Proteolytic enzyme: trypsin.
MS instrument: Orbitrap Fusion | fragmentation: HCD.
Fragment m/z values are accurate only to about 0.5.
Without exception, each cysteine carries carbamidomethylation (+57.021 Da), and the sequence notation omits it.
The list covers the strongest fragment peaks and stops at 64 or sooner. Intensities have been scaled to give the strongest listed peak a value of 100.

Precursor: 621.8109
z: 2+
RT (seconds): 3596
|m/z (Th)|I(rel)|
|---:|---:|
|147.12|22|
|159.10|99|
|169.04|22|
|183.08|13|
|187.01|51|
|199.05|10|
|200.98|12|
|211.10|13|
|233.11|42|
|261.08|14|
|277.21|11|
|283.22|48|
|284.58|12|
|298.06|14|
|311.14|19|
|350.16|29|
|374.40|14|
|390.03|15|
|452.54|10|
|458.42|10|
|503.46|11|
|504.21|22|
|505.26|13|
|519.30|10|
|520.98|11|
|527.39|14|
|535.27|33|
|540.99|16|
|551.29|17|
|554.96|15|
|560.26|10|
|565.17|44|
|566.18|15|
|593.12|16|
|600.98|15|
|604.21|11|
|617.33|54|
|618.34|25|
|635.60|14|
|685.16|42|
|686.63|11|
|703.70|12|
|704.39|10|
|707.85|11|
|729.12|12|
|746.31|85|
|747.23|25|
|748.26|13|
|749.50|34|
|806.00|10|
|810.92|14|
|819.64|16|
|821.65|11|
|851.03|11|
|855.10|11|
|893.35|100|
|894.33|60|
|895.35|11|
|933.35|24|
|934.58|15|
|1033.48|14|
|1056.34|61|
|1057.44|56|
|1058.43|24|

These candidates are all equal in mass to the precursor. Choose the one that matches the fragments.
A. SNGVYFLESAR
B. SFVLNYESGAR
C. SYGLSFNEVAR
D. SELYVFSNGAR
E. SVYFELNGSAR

Best fit: E
Totals of matched b and y ions: 1 for A, 3 for B, 0 for C, 1 for D and 8 for E.

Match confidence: firm
Fragment matches: 159.10 = a2, 169.04 = b2-H2O, 187.01 = b2, 350.16 = b3, 390.03 = y4, 504.21 = y5, 617.33 = y6, 618.34 = y6 iso1, 746.31 = y7, 747.23 = y7 iso1, 893.35 = y8, 894.33 = y8 iso1, 1056.34 = y9